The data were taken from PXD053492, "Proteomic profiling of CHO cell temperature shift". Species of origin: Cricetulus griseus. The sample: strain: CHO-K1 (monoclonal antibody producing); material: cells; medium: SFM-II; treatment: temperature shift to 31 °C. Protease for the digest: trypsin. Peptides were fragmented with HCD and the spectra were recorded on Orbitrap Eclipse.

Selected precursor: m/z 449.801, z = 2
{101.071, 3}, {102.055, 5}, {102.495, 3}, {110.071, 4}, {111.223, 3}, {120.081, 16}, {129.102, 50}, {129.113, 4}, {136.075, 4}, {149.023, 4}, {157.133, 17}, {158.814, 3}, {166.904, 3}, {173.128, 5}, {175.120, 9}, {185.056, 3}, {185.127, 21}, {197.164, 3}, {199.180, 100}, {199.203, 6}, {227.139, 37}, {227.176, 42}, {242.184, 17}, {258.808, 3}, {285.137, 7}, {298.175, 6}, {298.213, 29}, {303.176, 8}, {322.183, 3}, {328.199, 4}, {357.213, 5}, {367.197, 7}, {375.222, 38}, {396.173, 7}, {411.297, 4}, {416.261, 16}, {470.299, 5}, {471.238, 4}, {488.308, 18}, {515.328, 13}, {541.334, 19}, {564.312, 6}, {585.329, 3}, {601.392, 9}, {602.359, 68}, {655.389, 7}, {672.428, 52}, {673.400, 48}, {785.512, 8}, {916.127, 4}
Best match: LLALIKDL - 99%
Mods: none
Elemental formula: C43H79N9O11
Monoisotopic mass: 897.5899 Da
Backbone bonds with an ion: 5 of 7
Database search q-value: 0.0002
Neutral mass: 897.587 Da
Residues whose order the peaks leave open: K6-L8
Fragment annotation: 375.22 y3 | 488.31 y4 | 601.39 y5 | 672.43 y6 | 785.51 y7 | 227.18 b2 | 298.21 b3 | 411.30 b4 | 357.21 y3-H2O | 470.30 y4-H2O | 199.18 a2 | 157.13 internal-LA-CO | 185.13 internal-LA | 242.18 internal-IK